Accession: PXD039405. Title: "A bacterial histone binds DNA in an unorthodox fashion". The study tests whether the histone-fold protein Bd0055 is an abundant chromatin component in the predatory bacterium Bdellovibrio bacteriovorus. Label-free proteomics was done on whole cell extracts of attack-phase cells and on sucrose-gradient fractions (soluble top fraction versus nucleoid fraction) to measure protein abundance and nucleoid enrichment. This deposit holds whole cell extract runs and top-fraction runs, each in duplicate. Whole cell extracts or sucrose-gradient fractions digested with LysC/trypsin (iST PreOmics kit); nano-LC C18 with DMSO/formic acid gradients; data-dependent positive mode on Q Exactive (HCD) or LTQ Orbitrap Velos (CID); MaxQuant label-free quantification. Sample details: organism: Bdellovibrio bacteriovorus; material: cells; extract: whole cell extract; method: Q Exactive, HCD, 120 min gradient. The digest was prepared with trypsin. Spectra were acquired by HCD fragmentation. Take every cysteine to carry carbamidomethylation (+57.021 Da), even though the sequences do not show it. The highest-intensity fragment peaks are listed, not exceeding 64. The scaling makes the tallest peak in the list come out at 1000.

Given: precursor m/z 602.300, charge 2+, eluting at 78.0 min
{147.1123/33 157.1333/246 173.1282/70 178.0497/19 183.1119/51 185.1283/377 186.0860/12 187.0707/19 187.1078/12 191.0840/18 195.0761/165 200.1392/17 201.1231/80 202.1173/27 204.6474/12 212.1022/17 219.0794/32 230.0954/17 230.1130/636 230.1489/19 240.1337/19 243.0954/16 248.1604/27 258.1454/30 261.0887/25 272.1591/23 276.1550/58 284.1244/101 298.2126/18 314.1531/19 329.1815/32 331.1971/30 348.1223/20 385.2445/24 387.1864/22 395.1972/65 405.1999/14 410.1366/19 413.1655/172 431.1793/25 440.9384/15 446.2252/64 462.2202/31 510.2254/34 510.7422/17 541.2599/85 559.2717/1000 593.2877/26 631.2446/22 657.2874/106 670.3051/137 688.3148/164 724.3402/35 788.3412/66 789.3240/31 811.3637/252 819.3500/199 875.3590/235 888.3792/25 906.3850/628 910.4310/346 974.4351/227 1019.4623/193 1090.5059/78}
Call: LAISMEPGEEK
Assignment confidence: 0.99
Close rivals: n/a
PTMs: none
Chemical formula: C51H86N12O19S
Calculated monoisotopic mass: 1202.5853 Da
Cleavages seen: 10 of 10
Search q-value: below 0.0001
From protein: Prepilin-type cleavage/methylation domain-containing protein (B9G79_10915, A0A1Z3N9E7)
Organism: Bdellovibrio bacteriovorus
Measured neutral mass: 1202.585 Da
Identified fragments: y1 +K 147.1123; y2 +E 276.1550; y3 +E 405.1999; y4 +G 462.2202; y5 +P 559.2717; y6 +E 688.3148; y7 +M 819.3500; y8 +S 906.3850; y9 +I 1019.4623; y10 +A 1090.5059; b2 +LA 185.1283; b3 +I 298.2126; b4 +S 385.2445; y2-H2O 258.1454; y3-H2O 387.1864; y5-H2O 541.2599; y6-H2O 670.3051; y8-H2O 888.3792; b9-H2O 910.4310; a2 157.1333; precursor-H2O++ 593.2877; IS-CO internal 173.1282; IS-H2O internal 183.1119; GE internal 187.0707; SM-CO internal 191.0840; IS internal 201.1231; SM internal 219.0794; ME internal 261.0887; AIS internal 272.1591; EPG internal 284.1244; SME internal 348.1223; EPGE internal 413.1655
Apparently also in the isolation window: TQVSMFDM[Oxidation]TK, charge 2, m/z 602.27; its peaks: b2 230.1130; y2 248.1604; b3 329.1815; y3 395.1972; y4 510.2254; y5 657.2874; y7 875.3590; y8 974.4351